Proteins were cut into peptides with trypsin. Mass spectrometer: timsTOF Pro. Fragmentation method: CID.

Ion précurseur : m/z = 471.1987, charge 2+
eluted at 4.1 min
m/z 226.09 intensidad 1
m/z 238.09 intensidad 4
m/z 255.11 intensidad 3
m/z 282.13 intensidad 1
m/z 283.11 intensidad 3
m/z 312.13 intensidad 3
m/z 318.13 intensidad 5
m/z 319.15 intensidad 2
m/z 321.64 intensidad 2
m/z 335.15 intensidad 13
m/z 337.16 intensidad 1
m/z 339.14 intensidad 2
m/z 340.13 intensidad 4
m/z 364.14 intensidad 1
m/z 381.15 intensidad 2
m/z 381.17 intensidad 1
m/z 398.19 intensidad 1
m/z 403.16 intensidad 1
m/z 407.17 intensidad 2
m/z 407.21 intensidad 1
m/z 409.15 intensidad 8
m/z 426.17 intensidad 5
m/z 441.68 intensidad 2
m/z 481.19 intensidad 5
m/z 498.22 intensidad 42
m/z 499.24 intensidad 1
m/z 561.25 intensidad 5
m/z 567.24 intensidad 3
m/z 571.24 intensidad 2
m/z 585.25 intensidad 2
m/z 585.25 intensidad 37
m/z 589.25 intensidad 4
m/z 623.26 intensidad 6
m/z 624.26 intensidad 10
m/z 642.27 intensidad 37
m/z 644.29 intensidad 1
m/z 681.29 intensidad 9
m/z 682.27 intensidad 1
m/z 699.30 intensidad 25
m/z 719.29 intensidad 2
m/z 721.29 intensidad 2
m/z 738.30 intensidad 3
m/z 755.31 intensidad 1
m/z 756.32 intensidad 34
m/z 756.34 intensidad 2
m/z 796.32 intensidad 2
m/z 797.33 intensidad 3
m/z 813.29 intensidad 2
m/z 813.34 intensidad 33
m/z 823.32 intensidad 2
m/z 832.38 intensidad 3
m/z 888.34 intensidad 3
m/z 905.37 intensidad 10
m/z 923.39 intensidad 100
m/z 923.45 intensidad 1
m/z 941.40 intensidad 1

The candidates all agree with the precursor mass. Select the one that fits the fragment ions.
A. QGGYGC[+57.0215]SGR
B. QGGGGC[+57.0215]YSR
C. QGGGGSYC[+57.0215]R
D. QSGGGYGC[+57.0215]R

C, i.e. QGGGGSYC[+57.0215]R. Series b and y, matched ions: 4 for A, 7 for B, 9 for C and 3 for D.

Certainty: very strong
Assigned peaks: 335.15 y2 +C[+57.0215]R, 498.22 y3 +Y, 585.25 y4 +S, 642.27 y5 +G, 321.64 y5++, 699.30 y6 +G, 756.32 y7 +G, 813.34 y8 +G, 407.17 y8++, 318.13 y2-NH3, 481.19 y3-NH3, 567.24 y4-H2O, 624.26 y5-H2O, 681.29 y6-H2O, 682.27 y6-NH3, 738.30 y7-H2O, 796.32 y8-NH3, 226.09 b3-NH3, 282.13 b4-H2O, 283.11 b4-NH3, 339.14 b5-H2O, 340.13 b5-NH3, 589.25 b7-H2O, 941.40 p